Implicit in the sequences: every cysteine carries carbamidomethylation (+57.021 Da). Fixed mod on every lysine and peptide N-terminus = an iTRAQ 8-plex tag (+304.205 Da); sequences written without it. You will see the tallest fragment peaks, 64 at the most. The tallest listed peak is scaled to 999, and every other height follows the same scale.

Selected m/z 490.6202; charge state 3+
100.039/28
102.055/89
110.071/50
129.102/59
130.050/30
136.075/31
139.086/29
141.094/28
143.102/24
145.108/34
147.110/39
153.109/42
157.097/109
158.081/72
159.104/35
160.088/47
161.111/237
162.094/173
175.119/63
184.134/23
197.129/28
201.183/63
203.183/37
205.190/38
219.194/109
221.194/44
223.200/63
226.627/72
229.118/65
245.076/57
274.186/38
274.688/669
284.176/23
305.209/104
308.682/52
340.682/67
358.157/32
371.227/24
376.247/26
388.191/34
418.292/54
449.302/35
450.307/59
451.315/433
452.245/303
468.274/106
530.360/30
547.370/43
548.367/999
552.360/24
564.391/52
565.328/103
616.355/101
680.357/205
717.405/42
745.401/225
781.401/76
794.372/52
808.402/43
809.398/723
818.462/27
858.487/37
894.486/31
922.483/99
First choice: M(ox)LDEIPK (confidence 99%)
Theoretical neutral mass: 1468.8421 Da | Mass error: -2.2 ppm | Backbone bonds with an ion: 6 of 6 | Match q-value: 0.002 | Source protein: Methyltransferase domain-containing protein (PHATRDRAFT_56585, B7GA15) | Residues: 151-157
Peak annotations:
100.039/28 <unknown>
102.055/89 <Imm-E>
110.071/50 <unknown>
129.102/59 <unknown>
130.050/30 <unknown>
136.075/31 <unknown>
139.086/29 <unknown>
141.094/28 <unknown>
143.102/24 <unknown>
145.108/34 <unknown>
147.110/39 <unknown>
153.109/42 <unknown>
157.097/109 <unknown>
158.081/72 <unknown>
159.104/35 <unknown>
160.088/47 <unknown>
161.111/237 <unknown>
162.094/173 <unknown>
175.119/63 <unknown>
184.134/23 <unknown>
197.129/28 <unknown>
201.183/63 <unknown>
203.183/37 <unknown>
205.190/38 <unknown>
219.194/109 <unknown>
221.194/44 <unknown>
223.200/63 <unknown>
226.627/72 <unknown>
229.118/65 <int(LD)>
245.076/57 <int(DE)>
274.186/38 <unknown>
274.688/669 <y2^2+>
284.176/23 <unknown>
305.209/104 <intact tag>
308.682/52 <unknown>
340.682/67 <unknown>
358.157/32 <int(LDE)>
371.227/24 <unknown>
376.247/26 <unknown>
388.191/34 <unknown>
418.292/54 <unknown>
449.302/35 <unknown>
450.307/59 <unknown>
451.315/433 <y1>
452.245/303 <b1>
468.274/106 <unknown>
530.360/30 <y2-H2O>
547.370/43 <unknown>
548.367/999 <y2>
552.360/24 <unknown>
564.391/52 <unknown>
565.328/103 <b2>
616.355/101 <b3-CH4SO>
680.357/205 <b3>
717.405/42 <unknown>
745.401/225 <b4-CH4SO>
781.401/76 <a4>
794.372/52 <unknown>
808.402/43 <unknown>
809.398/723 <b4>
818.462/27 <unknown>
858.487/37 <b5-CH4SO>
894.486/31 <a5>
922.483/99 <b5>

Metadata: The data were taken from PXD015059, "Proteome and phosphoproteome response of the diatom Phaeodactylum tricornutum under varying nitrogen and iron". Species of origin: Phaeodactylum tricornutum. Experimental condition: material: cells. The digestion used trypsin. The instrument in this experiment was LTQ Orbitrap Velos.